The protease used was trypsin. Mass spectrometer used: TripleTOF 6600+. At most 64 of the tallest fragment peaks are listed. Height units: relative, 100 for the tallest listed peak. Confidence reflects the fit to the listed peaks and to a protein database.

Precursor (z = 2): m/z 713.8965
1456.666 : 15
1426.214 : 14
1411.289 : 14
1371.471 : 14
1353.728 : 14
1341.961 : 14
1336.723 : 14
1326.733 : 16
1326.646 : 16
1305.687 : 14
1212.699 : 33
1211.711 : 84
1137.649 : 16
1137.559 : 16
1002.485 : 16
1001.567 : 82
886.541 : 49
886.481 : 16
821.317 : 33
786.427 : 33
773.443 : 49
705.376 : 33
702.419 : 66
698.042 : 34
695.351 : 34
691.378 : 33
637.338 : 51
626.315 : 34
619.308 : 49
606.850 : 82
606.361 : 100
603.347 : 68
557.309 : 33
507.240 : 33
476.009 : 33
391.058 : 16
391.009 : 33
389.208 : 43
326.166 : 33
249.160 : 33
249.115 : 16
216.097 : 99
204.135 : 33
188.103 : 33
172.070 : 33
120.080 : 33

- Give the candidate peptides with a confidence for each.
  TNPIDLAVSLLDR
Confidence: secure

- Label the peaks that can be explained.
  188.103: a2
216.097: b2
603.347: y5
606.361: y11^2+
702.419: y6
705.376: precursor-NH3^2+
773.443: y7
886.541: y8
1001.567: y9
1137.649: b11
1211.711: y11

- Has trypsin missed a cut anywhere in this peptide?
  Zero.

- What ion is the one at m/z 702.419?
  The ion at m/z 702.419 is y6, corresponding to the last 6 residues (VSLLDR), charge 1+.